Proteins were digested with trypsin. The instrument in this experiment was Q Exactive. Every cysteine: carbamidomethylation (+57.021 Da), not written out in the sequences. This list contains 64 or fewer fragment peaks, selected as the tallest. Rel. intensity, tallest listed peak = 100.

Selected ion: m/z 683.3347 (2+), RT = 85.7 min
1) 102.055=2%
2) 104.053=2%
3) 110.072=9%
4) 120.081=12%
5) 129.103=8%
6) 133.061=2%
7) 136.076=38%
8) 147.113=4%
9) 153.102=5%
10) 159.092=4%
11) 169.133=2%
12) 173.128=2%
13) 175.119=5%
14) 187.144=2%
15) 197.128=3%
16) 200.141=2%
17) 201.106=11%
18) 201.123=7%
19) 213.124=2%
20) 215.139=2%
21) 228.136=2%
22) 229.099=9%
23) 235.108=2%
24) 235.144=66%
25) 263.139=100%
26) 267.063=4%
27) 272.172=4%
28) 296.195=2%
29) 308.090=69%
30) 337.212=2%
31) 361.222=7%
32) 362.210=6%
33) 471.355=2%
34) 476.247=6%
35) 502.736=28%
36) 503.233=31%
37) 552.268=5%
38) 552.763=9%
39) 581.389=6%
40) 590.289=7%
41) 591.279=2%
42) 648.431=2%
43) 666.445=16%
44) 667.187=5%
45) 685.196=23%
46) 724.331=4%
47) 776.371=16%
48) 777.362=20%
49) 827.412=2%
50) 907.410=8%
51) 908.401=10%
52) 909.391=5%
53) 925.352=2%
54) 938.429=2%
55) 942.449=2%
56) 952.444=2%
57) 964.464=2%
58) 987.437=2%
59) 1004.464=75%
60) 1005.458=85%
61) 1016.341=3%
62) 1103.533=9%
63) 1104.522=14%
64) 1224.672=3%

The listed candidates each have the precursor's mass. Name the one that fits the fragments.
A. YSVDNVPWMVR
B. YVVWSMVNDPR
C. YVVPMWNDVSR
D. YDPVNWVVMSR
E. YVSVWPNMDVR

Pick C, YVVPMWNDVSR. Matched ions (b and y): 1 for A, 8 for B, 13 for C, 2 for D and 4 for E.

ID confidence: firm
Assigned peaks:
175.119  y1
361.222  y3
476.247  y4
907.410  y7
1004.464  y8
502.736  y8²⁺
1103.533  y9
552.268  y9²⁺
263.139  b2
362.210  b3
776.371  b6
1005.458  b8
1104.522  b9
987.437  b8-H2O
235.144  a2
169.133  VP-CO internal
197.128  VP internal
201.106  PM-CO internal
229.099  PM internal
296.195  VVP internal
104.053  imm(M)
136.076  imm(Y)
159.092  imm(W)
503.233  y8²⁺ M+1